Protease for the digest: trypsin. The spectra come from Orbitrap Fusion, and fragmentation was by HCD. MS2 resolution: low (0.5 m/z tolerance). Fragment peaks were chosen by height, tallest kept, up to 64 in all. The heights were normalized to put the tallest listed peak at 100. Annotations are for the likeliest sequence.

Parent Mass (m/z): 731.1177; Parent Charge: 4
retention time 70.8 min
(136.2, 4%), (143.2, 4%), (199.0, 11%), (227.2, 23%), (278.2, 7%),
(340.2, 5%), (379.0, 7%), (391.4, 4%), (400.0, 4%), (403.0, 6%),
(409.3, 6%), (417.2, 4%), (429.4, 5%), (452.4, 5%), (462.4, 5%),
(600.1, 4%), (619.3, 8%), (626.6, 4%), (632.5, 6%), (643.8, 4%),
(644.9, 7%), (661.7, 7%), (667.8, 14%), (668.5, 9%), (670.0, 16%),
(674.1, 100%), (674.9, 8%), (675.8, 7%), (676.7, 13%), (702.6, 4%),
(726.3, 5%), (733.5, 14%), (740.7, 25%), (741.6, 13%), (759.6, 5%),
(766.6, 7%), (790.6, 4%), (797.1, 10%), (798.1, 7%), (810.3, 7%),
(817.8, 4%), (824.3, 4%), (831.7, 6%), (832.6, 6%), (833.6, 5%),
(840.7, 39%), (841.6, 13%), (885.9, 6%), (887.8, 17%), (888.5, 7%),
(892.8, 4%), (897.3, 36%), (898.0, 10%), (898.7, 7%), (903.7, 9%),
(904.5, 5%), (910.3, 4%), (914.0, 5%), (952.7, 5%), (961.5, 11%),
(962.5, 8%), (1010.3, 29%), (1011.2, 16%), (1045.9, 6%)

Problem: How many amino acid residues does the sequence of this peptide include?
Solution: Its length is 26 residues.

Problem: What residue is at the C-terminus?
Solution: R = arginine.

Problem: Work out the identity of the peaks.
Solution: 409.3 y3 +FSR | 619.3 y10^2 | 797.1 y13^2 +LEN | 840.7 y14^2 +S | 897.3 y15^2 +I | 961.5 y16^2 +E | 1010.3 y17^2 +P | 674.1 y17^3 | 887.8 b24^3 | 143.2 a2

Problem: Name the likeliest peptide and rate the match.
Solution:
1) GIKTEGDMAPEISLENQRPAEFVFSR (prob. 99%)